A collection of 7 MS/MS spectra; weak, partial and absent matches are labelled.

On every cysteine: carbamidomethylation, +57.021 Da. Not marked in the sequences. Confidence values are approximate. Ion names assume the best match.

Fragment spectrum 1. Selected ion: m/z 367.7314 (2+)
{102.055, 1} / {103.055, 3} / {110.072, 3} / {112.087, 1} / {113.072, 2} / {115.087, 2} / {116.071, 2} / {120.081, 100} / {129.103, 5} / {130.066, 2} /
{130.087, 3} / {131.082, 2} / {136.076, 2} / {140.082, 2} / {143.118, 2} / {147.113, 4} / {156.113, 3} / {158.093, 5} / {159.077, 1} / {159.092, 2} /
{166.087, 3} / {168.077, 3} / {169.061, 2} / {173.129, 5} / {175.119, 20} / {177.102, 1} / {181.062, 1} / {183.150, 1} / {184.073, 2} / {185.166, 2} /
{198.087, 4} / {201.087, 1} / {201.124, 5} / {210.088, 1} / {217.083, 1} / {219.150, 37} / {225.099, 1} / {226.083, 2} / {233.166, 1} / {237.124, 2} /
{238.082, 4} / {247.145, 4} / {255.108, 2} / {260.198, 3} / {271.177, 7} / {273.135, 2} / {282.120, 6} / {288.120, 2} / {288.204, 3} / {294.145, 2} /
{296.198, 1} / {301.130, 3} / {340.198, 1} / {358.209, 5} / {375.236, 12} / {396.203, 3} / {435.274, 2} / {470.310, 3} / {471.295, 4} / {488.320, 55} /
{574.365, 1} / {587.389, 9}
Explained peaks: none
Putative peptide: none found

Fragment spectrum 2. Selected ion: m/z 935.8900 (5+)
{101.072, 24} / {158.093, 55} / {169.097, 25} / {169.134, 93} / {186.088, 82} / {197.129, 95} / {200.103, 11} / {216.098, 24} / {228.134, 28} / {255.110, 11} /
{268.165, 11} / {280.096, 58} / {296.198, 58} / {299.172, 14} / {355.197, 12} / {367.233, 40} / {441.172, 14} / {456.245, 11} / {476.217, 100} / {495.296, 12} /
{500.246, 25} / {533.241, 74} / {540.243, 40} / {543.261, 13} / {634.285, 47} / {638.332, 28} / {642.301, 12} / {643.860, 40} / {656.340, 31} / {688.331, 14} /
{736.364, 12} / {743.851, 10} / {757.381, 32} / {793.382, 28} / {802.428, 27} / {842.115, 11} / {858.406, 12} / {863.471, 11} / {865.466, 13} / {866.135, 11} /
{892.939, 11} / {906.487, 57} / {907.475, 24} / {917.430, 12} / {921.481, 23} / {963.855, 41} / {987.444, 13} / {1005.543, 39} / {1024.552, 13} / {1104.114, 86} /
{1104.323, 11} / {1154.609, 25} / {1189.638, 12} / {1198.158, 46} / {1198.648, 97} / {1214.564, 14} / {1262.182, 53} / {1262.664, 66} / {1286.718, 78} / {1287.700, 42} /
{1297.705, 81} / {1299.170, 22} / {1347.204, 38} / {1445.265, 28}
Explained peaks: none
Putative peptide: no peptide assigned

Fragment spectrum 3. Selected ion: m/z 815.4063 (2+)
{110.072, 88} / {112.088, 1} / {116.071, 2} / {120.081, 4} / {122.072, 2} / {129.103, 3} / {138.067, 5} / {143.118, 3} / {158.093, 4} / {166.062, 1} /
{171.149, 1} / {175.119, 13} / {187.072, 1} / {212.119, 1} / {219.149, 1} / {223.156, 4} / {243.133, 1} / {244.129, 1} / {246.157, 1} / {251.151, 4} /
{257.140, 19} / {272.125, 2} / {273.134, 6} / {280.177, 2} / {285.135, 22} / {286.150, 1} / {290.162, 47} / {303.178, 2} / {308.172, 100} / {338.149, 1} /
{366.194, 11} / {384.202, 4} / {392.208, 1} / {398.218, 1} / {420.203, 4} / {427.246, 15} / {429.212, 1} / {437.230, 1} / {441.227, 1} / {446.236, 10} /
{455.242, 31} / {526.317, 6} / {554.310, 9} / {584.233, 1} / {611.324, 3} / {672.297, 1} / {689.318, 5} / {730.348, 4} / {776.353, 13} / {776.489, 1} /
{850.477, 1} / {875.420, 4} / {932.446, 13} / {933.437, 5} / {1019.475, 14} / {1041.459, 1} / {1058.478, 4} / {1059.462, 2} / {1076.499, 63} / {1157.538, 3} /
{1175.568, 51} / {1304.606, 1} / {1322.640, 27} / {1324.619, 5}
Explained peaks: none
Putative peptide: unidentified

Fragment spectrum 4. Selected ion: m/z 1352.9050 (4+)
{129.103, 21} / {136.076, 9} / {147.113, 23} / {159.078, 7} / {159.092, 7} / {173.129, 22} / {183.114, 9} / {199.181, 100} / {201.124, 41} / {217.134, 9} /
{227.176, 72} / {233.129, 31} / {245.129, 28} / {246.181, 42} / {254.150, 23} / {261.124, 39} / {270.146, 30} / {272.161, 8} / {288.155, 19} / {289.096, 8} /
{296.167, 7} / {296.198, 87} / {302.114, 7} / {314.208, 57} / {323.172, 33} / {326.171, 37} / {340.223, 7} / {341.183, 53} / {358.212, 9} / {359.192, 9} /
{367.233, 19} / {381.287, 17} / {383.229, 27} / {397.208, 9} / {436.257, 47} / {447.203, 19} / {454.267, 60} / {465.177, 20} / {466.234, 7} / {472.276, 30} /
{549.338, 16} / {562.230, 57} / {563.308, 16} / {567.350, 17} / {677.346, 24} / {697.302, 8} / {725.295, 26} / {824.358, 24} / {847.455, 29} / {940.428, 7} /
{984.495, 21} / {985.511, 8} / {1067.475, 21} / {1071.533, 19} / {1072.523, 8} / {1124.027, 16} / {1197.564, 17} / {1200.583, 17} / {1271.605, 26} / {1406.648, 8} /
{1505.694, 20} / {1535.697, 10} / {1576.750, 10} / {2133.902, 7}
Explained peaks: none
Putative peptide: unknown

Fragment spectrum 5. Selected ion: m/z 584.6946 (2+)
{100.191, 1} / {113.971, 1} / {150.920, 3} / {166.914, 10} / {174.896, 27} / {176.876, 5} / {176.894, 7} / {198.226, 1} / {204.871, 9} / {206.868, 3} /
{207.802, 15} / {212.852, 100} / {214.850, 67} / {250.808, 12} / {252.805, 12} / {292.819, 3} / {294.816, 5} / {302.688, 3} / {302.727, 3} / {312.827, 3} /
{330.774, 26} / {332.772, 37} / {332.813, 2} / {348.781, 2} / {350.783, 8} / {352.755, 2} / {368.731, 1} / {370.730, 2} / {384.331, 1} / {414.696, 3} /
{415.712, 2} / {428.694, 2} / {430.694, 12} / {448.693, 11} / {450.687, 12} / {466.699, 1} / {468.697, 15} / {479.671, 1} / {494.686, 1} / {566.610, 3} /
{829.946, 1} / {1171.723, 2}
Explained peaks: none
Putative peptide: unknown

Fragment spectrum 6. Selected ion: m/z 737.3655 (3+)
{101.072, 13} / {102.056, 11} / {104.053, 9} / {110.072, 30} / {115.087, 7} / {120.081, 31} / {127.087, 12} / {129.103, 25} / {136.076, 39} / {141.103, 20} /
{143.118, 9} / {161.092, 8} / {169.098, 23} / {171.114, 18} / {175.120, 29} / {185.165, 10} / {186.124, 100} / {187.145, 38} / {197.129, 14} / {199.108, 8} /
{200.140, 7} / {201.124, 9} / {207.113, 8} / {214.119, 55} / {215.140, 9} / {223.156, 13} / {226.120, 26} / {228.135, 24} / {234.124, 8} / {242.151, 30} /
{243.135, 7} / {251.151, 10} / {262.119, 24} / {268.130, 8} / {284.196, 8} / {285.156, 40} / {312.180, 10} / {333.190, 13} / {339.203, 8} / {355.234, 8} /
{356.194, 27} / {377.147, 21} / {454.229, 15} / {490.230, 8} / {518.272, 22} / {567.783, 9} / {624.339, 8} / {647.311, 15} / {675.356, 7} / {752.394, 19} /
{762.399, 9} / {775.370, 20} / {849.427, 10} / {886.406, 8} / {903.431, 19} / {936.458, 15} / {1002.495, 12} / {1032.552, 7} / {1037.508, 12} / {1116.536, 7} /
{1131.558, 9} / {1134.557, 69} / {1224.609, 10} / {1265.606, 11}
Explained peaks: none
Putative peptide: no peptide assigned

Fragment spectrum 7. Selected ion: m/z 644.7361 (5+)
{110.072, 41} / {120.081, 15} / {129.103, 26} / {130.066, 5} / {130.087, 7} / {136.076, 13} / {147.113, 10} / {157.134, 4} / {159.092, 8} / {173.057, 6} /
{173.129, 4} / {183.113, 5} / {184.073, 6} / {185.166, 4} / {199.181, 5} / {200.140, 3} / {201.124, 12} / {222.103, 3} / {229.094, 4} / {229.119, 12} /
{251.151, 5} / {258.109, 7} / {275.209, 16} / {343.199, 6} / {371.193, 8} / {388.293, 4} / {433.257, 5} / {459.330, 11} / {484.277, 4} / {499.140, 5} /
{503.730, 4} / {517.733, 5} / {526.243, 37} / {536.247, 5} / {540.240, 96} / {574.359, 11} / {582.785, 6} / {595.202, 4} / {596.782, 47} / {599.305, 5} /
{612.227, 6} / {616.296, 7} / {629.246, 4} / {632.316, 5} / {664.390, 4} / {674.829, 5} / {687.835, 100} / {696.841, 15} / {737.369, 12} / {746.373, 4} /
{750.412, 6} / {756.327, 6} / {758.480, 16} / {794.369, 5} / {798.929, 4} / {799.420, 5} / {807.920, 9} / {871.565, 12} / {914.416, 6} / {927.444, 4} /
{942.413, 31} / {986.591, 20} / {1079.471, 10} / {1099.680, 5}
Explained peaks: none
Putative peptide: no confident match

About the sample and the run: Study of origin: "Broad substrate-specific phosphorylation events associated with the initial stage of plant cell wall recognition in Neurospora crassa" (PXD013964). The sample material stems from Neurospora crassa. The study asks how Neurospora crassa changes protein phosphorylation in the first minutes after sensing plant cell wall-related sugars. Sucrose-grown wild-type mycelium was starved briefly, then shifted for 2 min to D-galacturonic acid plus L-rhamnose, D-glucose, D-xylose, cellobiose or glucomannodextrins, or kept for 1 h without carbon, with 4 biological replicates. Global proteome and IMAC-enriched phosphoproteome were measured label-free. The enzyme used for digestion was trypsin. The measurements were made on Q Exactive.